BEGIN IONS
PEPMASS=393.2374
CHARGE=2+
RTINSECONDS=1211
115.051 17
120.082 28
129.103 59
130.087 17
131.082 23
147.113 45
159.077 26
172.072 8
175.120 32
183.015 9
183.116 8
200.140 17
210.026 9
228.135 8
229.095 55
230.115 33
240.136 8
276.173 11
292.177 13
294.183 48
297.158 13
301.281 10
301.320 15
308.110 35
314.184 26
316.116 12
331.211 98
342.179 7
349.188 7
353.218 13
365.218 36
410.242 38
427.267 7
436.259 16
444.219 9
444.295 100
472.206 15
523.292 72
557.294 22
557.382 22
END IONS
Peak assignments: 115.051 b2, 175.120 y1, 229.095 b3, 314.184 y3-17, 331.211 y3, 342.179 b4, 427.267 y4-17, 444.295 y4, 557.382 y5
Proposed peptide: GGNLLGVR 98%
PTMs: none
Theoretical neutral mass: 784.4555 Da
Error: +6.0 ppm
Intensity explained: 35%
Neutral mass: 784.460 Da

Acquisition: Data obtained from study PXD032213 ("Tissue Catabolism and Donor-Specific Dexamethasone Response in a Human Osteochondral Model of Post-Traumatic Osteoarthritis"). This sample is of Homo sapiens origin. Conditions of this sample: material: explant culture medium; clinical group: normal (Collins grade 0-1); treatment: no treatment; time: pooled medium days 3-21; medium: low-glucose phenol red-free DMEM. Protein digestion was performed with trypsin. Instrument = Q Exactive HF-X; fragmentation = HCD.